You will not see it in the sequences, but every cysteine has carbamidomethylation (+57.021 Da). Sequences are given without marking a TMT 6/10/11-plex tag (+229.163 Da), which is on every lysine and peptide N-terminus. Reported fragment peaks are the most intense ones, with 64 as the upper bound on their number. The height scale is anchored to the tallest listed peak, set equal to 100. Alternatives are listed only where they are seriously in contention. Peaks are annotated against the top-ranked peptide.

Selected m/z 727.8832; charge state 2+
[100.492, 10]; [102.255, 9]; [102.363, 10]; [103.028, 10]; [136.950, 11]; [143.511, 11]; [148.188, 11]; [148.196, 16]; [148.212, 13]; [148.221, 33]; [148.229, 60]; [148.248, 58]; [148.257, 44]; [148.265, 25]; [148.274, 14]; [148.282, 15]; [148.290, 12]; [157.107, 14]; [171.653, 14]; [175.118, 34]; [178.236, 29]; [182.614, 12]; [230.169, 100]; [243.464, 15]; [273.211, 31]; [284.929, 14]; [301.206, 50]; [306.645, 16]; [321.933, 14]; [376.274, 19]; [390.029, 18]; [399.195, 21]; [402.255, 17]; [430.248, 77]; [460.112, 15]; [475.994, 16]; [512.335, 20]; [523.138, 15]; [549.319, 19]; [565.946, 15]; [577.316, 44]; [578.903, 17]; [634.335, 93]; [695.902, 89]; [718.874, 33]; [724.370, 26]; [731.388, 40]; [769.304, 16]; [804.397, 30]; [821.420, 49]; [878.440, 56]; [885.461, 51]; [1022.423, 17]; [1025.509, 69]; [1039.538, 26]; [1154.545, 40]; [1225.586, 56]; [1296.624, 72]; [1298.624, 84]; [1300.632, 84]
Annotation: {"175.118": "y1 +R", "724.370": "y8", "821.420": "y9 +P", "878.440": "y10 +G", "1025.509": "y11 +F", "1154.545": "y12 +E", "301.206": "b1 +A", "430.248": "b2 +E", "577.316": "b3 +F", "634.335": "b4 +G", "731.388": "b5 +P", "885.461": "b7 +PG", "1039.538": "b9 +PG", "157.107": "y1-H2O", "399.195": "y4-NH3", "804.397": "y9-NH3", "273.211": "a1", "402.255": "a2", "549.319": "a3", "718.874": "precursor-H2O^2+", "230.169": "intact tag"}
Top candidate: AEFGPPGPGPGSR
Confidence: 99%
Modifications: only the fixed ones | Molecular formula: C62[13C]4H100N17[15N]O19 | Mass error: +0.1 ppm | Backbone bonds with an ion: 8 of 12 | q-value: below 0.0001 | Source protein: Peptidase M1 leukotriene A4 hydrolase/aminopeptidase C-terminal domain-containing protein (RNPEP, A0ABI7YND1) | Location: 45-57 | Taxon: Felis catus | Stretches of unproven order: P6-G7, P8-G9, P10-S12

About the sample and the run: The sample was obtained from Felis catus. The sample: material: kidney cortex. Protein cleavage by trypsin. Note that the instrument was Orbitrap Fusion Lumos.